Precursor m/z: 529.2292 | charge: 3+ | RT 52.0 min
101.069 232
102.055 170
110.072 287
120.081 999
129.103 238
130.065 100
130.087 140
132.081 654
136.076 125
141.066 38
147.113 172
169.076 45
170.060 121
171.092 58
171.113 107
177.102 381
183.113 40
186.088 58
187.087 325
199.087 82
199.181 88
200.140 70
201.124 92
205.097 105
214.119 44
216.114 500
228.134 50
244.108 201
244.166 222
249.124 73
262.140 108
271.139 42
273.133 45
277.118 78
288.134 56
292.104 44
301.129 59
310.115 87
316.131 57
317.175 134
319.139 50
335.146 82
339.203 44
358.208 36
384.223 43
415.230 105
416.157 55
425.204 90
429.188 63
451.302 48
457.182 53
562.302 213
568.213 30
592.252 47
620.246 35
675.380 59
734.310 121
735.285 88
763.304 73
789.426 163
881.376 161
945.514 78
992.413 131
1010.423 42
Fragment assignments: y1 = 147.11 | y2 = 262.14 | y3 = 425.20 | y6 = 734.31 | y7 = 881.38 | y8 = 1010.42 | b2 = 244.11 | b4 = 429.19 | y1-H2O = 129.10 | y1-NH3 = 130.09 | y8-H2O = 992.41 | a2 = 216.11 | int(GDH) = 310.12 | int(DHY) = 416.16 | int(FGDH) = 457.18 | imm E = 102.06 | imm H = 110.07 | imm F = 120.08 | imm Y = 136.08
Shortlist:
1) GWQGFEFGDHYDK (0.98)
Modifications: none; Error: +1.5 ppm; Intensity explained: 44%; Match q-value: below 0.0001; Precursor neutral mass: 1584.666 Da; Residues whose order the peaks leave open: G1-W2, Q3-G4, G8-H10
Probable co-eluting peptide: LGVNIFGNPK (2+), giving b2 = 171.11 | y2 = 244.17 | y3 = 358.21 | b4 = 384.22 | y4 = 415.23 | y5 = 562.30 | y6 = 675.38 | y7 = 789.43 | y9 = 945.51

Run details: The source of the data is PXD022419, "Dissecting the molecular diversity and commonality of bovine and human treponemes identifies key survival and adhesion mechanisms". Experimental condition: material: cell pellet. Cleavage enzyme: trypsin. Instrument: Q Exactive.